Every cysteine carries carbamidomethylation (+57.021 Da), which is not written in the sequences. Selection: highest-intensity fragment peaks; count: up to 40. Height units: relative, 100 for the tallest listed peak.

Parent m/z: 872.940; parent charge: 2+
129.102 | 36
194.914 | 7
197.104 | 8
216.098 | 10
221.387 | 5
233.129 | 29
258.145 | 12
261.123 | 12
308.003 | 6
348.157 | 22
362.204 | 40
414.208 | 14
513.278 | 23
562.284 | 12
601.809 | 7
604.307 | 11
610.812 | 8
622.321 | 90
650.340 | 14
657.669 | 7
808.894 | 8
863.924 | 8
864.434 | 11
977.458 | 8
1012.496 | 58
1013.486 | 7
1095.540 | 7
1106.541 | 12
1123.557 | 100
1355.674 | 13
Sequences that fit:
1. GRAEVHGSNSKPYSQK (0.90)
Mods: none; Calculated monoisotopic mass: 1743.8652 Da; Intensity explained: 82%; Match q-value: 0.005; From protein: Large ribosomal subunit protein uL4 (rplD, P61070); Taxon: Treponema denticola; Observed mass: 1743.865 Da
Peak identities: 1123.56 [b11], 622.32 [y5], 362.20 [y3], 129.10 [y1-H2O], 233.13 [internal PY-CO], 513.28 [b5], 348.16 [internal PYS], 650.34 [b6], 414.21 [b4], 562.28 [b11^2+], 258.15 [y2-NH3], 1106.54 [b11-NH3], 261.12 [internal PY], 604.31 [y5-H2O], 864.43 [parent-NH3^2+], 216.10 [internal SQ], 197.10 [b2-NH3], 610.81 [b12^2+], 863.92 [parent-H2O^2+], 977.46 [b10-H2O], 1095.54 [y10], 601.81 [b12-H2O^2+]

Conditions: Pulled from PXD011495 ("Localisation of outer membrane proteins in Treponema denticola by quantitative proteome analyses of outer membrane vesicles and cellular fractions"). Taxonomy: Treponema denticola ATCC 35405. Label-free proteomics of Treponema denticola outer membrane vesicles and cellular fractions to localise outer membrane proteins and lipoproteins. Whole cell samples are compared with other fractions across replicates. Cleavage enzyme: trypsin. The instrument in this experiment was Q Exactive.